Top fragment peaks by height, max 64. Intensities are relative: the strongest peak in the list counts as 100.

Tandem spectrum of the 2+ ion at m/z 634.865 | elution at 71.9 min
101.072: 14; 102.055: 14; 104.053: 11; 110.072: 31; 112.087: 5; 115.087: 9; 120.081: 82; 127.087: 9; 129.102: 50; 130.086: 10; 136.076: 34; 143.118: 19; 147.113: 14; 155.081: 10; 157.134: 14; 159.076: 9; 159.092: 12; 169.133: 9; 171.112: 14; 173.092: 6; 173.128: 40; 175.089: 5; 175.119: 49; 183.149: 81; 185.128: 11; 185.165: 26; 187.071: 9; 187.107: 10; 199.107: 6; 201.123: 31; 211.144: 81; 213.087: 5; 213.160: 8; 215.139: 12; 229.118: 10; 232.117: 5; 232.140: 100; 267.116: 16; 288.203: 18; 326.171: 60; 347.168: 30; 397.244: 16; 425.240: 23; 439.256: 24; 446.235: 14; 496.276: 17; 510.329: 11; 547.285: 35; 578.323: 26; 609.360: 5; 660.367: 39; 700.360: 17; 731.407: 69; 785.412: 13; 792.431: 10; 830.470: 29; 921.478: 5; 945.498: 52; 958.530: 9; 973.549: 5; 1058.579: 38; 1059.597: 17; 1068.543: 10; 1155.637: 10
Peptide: LPLDVALTVDGR (very strong, 99%)
Modified residues: none | Formula: C56H97N15O18 | Calculated mass: 1267.7136 Da | Explained intensity: 63% | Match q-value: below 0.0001 | Measured neutral mass: 1267.715 Da | Residues whose order the peaks leave open: none
Ion assignments:
101.072: 14 (unknown); 102.055: 14 (unknown); 104.053: 11 (unknown); 110.072: 31 (unknown); 112.087: 5 (imm(R-NH3)); 115.087: 9 (unknown); 120.081: 82 (unknown); 127.087: 9 (unknown); 129.102: 50 (unknown); 130.086: 10 (unknown); 136.076: 34 (unknown); 143.118: 19 (int VA-CO); 147.113: 14 (unknown); 155.081: 10 (unknown); 157.134: 14 (int AL-CO); 159.076: 9 (unknown); 159.092: 12 (unknown); 169.133: 9 (unknown); 171.112: 14 (int VA); 173.092: 6 (unknown); 173.128: 40 (int TV-CO); 175.089: 5 (unknown); 175.119: 49 (y1+); 183.149: 81 (a2+); 185.128: 11 (int AL); 185.165: 26 (unknown); 187.071: 9 (unknown); 187.107: 10 (unknown); 199.107: 6 (unknown); 201.123: 31 (int TV); 211.144: 81 (b2+); 213.087: 5 (unknown); 213.160: 8 (unknown); 215.139: 12 (int LT); 229.118: 10 (int LD); 232.117: 5 (unknown); 232.140: 100 (y2+); 267.116: 16 (unknown); 288.203: 18 (unknown); 326.171: 60 (int PLD); 347.168: 30 (y3+); 397.244: 16 (unknown); 425.240: 23 (int PLDV); 439.256: 24 (b4+); 446.235: 14 (y4+); 496.276: 17 (int PLDVA); 510.329: 11 (unknown); 547.285: 35 (y5+); 578.323: 26 (y11++); 609.360: 5 (b6+); 660.367: 39 (y6+); 700.360: 17 (unknown); 731.407: 69 (y7+); 785.412: 13 (unknown); 792.431: 10 (unknown); 830.470: 29 (y8+); 921.478: 5 (unknown); 945.498: 52 (y9+); 958.530: 9 (unknown); 973.549: 5 (unknown); 1058.579: 38 (y10+); 1059.597: 17 (unknown); 1068.543: 10 (unknown); 1155.637: 10 (y11+)

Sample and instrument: Sampled organism(s): Myxococcus xanthus DK 1622. Sample details: strain: DK1622 derivative. Digestion enzyme: trypsin. The mass spectrometer was Q Exactive.